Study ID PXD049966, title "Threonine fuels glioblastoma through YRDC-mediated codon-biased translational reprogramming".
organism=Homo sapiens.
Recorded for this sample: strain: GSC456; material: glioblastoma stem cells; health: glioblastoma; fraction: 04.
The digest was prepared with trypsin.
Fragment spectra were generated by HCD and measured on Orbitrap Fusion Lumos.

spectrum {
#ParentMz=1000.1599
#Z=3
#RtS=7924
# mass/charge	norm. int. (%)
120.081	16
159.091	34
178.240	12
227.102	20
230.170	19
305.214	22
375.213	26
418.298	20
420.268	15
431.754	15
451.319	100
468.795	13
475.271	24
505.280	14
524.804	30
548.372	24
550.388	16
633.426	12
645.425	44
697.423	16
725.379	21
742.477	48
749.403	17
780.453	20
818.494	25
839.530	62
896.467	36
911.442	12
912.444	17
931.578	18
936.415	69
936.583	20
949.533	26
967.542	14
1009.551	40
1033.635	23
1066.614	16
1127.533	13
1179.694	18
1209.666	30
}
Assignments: 451.319 (y1), 1009.551 (b6), 896.467 (b5), 305.214 (tag ion), 749.403 (b4), 697.423 (y3), 550.388 (y2), 120.081 (imm(F)), 633.426 (y3-CH4SO)
Sequence: (+304.21)-SIEDFISC(+57.02)LDSAAEAC(+57.02)DIM(+15.99)VK(+304.21)
Chance of being right: 90%
Close rivals: none found
Formula: C115[13C]14H210N26[15N]4O44S3; Precursor mass error: -1.7 ppm; Backbone bonds with an ion: 6 of 20; Protein match: E3 UFM1-protein ligase 1 (UFL1, O94874); Protein positions: 634-654; Species: Homo sapiens; Observed mass: 2997.458 Da; Residues the ladder does not order: S1-D4, S7-I18